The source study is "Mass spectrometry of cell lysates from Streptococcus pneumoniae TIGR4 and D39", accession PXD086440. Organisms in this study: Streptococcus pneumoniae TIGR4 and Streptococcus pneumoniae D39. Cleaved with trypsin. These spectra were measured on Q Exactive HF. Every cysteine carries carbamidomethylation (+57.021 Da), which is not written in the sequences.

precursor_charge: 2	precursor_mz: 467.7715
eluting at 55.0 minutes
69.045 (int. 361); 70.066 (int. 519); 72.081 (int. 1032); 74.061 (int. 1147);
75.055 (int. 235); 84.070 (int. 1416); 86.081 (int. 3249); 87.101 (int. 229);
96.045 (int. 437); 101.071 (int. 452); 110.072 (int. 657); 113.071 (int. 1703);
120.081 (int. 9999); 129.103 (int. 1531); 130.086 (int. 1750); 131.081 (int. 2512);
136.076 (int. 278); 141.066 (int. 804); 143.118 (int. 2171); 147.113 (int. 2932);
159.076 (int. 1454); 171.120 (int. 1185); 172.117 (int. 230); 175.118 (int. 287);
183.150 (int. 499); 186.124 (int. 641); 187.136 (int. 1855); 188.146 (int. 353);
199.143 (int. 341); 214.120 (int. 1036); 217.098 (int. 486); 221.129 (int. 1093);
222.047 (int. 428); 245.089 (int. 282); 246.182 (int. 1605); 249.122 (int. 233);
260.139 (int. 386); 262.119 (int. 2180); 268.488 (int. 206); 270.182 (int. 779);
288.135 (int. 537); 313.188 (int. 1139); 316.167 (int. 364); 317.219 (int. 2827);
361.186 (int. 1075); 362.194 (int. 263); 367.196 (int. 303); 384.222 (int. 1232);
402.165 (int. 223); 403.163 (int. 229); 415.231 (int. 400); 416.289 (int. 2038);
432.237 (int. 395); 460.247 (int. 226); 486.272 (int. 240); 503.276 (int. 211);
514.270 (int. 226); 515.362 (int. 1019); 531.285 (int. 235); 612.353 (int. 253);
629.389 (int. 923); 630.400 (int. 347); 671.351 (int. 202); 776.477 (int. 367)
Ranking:
1. GTFNVVAVK 0.99
PTMs: none
Molecular formula: C43H71N11O12
Intensity explained: 66%
Bonds covered: 7 of 8
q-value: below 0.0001
Species: Streptococcus pneumoniae
Measured neutral mass: 933.528 Da
Peak annotations:
147.113: y1+
246.182: y2+
317.219: y3+
416.289: y4+
515.362: y5+
629.389: y6+
776.477: y7+
159.076: b2+
129.103: y1-H2O+
130.086: y1-NH3+
141.066: b2-H2O+
288.135: b3-H2O+
403.163: b4-NH3+
671.351: b7-H2O+
131.081: a2+
186.124: internal NV-CO
199.143: internal VV
214.120: internal NV
221.129: internal TF-CO
249.122: internal TF
262.119: internal FN
270.182: internal VVA
313.188: internal NVV
361.186: internal FNV
384.222: internal NVVA
72.081: immonium V
74.061: immonium T
120.081: immonium F